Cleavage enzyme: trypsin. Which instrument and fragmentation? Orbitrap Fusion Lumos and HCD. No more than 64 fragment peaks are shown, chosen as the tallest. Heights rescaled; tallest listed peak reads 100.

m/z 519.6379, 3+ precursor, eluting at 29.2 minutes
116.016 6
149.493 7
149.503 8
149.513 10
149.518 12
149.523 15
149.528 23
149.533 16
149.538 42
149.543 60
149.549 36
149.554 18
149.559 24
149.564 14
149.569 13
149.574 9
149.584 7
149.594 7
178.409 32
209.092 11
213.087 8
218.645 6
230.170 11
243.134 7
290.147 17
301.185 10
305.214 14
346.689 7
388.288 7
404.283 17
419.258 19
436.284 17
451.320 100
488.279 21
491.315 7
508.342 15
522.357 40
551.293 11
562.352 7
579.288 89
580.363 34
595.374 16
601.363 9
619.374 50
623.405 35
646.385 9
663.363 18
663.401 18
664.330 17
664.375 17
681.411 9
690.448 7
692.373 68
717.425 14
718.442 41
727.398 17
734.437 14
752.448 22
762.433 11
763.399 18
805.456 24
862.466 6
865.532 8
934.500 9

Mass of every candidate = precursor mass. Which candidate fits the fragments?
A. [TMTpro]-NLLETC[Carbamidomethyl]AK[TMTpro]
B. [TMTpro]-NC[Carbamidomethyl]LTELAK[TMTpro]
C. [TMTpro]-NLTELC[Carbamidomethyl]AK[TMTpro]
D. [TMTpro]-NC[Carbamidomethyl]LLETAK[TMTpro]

Answer: D ([TMTpro]-NC[Carbamidomethyl]LLETAK[TMTpro]). In terms of matched b and y ions, the counts are 3 for A, 6 for B, 4 for C and 10 for D.

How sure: 99%
Labelled peaks:
- 305.214: intact tag
- 419.258: b1
- 451.320: y1
- 522.357: y2
- 551.293: a2
- 579.288: b2
- 623.405: y3
- 664.375: a3
- 692.373: b3
- 734.437: y4-H2O
- 752.448: y4
- 805.456: b4
- 865.532: y5
- 934.500: b5